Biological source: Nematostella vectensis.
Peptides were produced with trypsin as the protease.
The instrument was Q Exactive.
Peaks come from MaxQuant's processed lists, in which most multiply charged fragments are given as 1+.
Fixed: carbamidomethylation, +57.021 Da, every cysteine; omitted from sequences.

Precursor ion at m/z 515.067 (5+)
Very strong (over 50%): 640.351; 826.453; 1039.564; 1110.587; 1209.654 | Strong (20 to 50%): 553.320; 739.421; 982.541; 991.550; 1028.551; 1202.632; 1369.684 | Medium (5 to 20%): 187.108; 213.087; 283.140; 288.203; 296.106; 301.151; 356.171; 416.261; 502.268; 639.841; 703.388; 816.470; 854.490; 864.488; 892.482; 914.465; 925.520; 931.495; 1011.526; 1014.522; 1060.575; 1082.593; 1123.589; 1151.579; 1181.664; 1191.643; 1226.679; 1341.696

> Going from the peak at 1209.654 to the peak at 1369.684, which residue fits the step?
The step is 160.030; cysteine (C) with carbamidomethylation has residue mass 160.031 and matches it.

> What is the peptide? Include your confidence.
- FAHGTMLRPVVCYGGVSVSHQLR (99%)

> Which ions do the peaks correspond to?
187.108 int. VS
288.203 y_2
301.151 int. GGVS
356.171 b_3
416.261 y_3
553.320 y_4
640.351 y_5
739.421 y_6
826.453 y_7
914.465 b_8
925.520 y_8
982.541 y_9
1011.526 b_9
1039.564 y_10
1082.593 a_10
1110.587 b_10
1181.664 a_11
1191.643 b_11-H2O
1202.632 y_11
1209.654 b_11
1341.696 a_12
1369.684 b_12

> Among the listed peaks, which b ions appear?
b3, b8, b9, b10, b11 and b12.

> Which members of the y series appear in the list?
y2, y3, y4, y5, y6, y7, y8, y9, y10 and y11.

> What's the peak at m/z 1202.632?
Assignment for m/z 1202.632: y_11, i.e. the last 11 residues (YGGVSVSHQLR), charge 1+.

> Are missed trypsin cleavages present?
None present.